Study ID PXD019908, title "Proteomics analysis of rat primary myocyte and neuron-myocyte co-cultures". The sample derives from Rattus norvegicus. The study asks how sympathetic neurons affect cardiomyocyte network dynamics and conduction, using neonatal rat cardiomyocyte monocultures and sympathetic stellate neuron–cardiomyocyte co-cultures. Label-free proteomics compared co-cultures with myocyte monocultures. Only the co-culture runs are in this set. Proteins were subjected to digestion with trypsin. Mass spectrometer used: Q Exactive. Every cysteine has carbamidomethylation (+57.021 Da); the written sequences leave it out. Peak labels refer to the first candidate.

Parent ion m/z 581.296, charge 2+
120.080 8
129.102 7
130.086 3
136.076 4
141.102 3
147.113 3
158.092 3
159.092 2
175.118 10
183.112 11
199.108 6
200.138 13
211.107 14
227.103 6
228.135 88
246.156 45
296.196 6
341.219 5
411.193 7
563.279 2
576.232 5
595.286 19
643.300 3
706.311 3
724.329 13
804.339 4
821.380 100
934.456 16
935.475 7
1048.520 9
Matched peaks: 175.12 y1, 246.16 y2, 595.29 y5, 724.33 y6, 821.38 y7, 411.19 y7(2+), 934.46 y8, 1048.52 y9, 228.14 b2, 341.22 b3, 158.09 y1-NH3, 706.31 y6-H2O, 211.11 b2-NH3, 200.14 a2, 199.11 int. PE-CO, 227.10 int. PE, 576.23 int. PESFD, 120.08 immonium F
Match: INLPESFDAR - 99%
Cleavages seen: 7 of 9; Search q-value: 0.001; Observed mass: 1160.577 Da; Cleavage: one end was not made by the enzyme